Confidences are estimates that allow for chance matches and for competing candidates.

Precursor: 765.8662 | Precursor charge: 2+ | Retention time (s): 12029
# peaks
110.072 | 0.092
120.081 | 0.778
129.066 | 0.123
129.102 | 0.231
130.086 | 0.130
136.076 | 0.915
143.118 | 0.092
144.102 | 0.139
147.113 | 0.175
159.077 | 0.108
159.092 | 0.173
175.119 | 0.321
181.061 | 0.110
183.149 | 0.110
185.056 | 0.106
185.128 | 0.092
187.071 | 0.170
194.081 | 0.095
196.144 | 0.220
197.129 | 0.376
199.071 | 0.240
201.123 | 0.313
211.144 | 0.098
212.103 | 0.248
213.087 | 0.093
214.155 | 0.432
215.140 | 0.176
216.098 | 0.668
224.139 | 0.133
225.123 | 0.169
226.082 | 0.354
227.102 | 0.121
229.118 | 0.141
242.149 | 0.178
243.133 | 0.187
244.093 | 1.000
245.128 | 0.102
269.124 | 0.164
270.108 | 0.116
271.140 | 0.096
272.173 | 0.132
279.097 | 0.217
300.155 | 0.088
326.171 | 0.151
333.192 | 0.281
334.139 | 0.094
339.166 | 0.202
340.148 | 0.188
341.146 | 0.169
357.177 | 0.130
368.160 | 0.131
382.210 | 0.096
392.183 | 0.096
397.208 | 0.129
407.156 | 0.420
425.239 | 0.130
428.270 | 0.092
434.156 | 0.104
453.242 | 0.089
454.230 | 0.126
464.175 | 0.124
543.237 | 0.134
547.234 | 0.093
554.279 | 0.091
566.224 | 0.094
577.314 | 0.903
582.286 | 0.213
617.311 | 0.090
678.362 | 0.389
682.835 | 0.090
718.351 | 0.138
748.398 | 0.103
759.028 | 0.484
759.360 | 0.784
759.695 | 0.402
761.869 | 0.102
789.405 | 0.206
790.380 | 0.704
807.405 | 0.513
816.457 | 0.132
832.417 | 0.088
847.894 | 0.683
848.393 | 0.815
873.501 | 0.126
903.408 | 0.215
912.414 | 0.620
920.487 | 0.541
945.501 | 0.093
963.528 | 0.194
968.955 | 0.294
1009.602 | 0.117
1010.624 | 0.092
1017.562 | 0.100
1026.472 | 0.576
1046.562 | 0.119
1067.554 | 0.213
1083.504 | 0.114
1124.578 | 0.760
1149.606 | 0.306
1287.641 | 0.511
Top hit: NEYGFIETPFWK [0.99]
Calculated monoisotopic mass: 1529.7191 Da
Measured neutral mass: 1529.718 Da
Order not fixed by the main ion series: N1-E2, P9-F10
Peak annotations: immonium F = 120.081 | y1-H2O = 129.102 | y1-NH3 = 130.086 | immonium Y = 136.076 | y1 = 147.113 | immonium W = 159.092 | a2 = 216.098 | b2-H2O = 226.082 | b2 = 244.093 | y2 = 333.192 | YGF internal = 368.160 | b3 = 407.156 | b4 = 464.175 | y9-NH3 2+ = 554.279 | y4 = 577.314 | y5 = 678.362 | y6-NH3 = 790.380 | y6 = 807.405 | y7 = 920.487 | y8 = 1067.554 | y9 = 1124.578 | y10 = 1287.641

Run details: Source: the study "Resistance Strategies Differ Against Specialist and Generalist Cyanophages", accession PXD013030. The study examines how naturally resistant marine Synechococcus cyanobacteria resist infection by specialist and generalist cyanophages, and whether resistance acts outside the cell (blocking entry) or inside it (arrest during infection). Proteomics was run on cyanobacterial cultures infected with cyanophages, plus an uninfected culture. Sample details: organism: Synechococcus; treatment: cyanophage infection. Enzyme: trypsin. Instrument used: Q Exactive. Fragmentation used: HCD.